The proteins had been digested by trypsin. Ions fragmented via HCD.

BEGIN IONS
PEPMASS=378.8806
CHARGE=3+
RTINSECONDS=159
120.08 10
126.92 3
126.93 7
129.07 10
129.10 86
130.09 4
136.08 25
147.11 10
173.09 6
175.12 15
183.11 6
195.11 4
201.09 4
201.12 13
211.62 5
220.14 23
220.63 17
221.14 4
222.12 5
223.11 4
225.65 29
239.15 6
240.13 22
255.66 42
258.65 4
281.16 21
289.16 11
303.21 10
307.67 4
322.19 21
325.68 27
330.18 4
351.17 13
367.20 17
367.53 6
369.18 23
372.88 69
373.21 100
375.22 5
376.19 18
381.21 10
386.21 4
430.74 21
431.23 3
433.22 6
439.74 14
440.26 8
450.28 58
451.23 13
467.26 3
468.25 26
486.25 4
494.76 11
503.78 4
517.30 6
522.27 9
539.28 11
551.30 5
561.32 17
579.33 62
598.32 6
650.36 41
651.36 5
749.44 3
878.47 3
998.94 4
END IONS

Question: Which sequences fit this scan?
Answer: QKEVAEFRK (99%)

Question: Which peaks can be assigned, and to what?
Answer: 373.21 [p-NH3+++]; 129.10 [y1-H2O]; 372.88 [p-H2O+++]; 579.33 [y4]; 450.28 [y3]; 650.36 [y5]; 225.65 [y3++]; 325.68 [y5++]; 468.25 [b4-NH3]; 369.18 [b3-NH3]; 240.13 [b2-NH3]; 430.74 [y7-H2O++]; 281.16 [y4-H2O++]; 561.32 [y4-H2O]; 439.74 [y7++]; 494.76 [b8++]; 147.11 [y1]; 303.21 [y2]; 120.08 [immonium F]; 433.22 [int EFR]; 173.09 [int AE-CO]; 239.15 [b2-H2O]; 375.22 [y6++]; 130.09 [y1-NH3]; 201.09 [int AE]; 486.25 [b8-NH3++]; 503.78 [y8++]; 467.26 [b4-H2O]; 878.47 [y7]

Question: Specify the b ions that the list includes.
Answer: b8.

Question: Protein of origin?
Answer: Citrate synthase (cs, A0A2B4SN84), residues 53 to 61.